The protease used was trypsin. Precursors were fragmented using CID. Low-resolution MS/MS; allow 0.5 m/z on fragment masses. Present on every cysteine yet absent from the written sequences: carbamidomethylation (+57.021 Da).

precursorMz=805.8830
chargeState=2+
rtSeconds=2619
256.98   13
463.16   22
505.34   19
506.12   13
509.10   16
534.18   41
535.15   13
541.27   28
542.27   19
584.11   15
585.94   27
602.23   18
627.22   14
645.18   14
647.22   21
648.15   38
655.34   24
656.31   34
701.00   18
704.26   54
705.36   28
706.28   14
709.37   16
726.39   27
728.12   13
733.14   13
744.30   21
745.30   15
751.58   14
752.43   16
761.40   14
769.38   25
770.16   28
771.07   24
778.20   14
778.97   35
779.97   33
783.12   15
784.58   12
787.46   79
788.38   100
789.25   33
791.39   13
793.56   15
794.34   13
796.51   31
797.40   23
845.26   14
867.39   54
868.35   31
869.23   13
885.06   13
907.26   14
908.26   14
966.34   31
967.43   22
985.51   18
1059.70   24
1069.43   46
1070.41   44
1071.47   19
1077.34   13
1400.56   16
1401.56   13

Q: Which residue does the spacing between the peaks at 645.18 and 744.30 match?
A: The gap amounts to 99.12; the matching residue is valine (V) at residue mass 99.07.

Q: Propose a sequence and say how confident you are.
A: {"ASGAGSDVVYGLAQCR": "99%"}

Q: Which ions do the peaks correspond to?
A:
463.16: y3
534.18: y4
647.22: y5
704.26: y6
867.39: y7
966.34: y8
645.18: b8
744.30: b9
907.26: b10
1077.34: b12
627.22: b8-18
726.39: b9-18
796.51: precursor-18^2
535.15: y4 isotope
705.36: y6 isotope
868.35: y7 isotope
967.43: y8 isotope

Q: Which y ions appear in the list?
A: y3, y4, y5, y6, y7 and y8.